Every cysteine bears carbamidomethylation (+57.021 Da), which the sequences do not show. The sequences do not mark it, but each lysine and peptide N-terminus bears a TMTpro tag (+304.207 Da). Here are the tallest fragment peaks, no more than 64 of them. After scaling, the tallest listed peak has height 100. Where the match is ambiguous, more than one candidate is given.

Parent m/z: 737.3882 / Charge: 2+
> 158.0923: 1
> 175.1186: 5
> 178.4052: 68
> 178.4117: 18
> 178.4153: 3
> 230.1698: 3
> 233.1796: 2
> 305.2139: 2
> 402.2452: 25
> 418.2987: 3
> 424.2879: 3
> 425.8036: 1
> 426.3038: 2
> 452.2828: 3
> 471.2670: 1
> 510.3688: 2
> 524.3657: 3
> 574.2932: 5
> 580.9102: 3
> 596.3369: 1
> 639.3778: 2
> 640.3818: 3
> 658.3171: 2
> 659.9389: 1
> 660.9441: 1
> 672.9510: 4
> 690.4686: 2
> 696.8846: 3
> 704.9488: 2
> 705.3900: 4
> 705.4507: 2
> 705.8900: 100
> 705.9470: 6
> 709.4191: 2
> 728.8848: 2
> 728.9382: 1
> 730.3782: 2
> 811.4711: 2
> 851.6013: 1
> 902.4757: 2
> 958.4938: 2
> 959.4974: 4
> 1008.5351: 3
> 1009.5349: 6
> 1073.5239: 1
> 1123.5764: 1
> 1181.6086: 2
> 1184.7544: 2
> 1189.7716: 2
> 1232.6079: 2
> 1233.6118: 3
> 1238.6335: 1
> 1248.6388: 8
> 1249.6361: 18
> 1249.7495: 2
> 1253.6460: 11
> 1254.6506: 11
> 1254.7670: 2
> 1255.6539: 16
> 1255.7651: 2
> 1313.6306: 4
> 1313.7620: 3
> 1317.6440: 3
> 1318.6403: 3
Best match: FGSLTM[Oxidation]DGGLR
Confidence: high
Formula: C57[13C]7H105N15[15N]2O20S; Error: +0.0 ppm; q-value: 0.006; Protein match: Serine/threonine-protein kinase TBK1 (TBK1, Q9UHD2); Residues: 714-724; Organism: Homo sapiens; Observed mass: 1472.762 Da; Order taken from the database: G2-S3, T5-D7, G8-L10
Ions assigned:
mz,ion
158.0923,y(1)-NH3
175.1186,y(1)
305.2139,whole tag
402.2452,y(4)
424.2879,a(1)
452.2828,b(1)
596.3369,b(3)
705.3900,precursor-CH4SO^2+
709.4191,b(4)
958.4938,y(10)-CH4SO
1008.5351,b(7)-CH4SO

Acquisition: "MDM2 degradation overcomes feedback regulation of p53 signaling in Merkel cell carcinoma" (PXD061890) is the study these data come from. The sample originates from Homo sapiens. Proteins were digested with trypsin. The peptide ions were fragmented by HCD; the mass spectrometer was Orbitrap Fusion Lumos.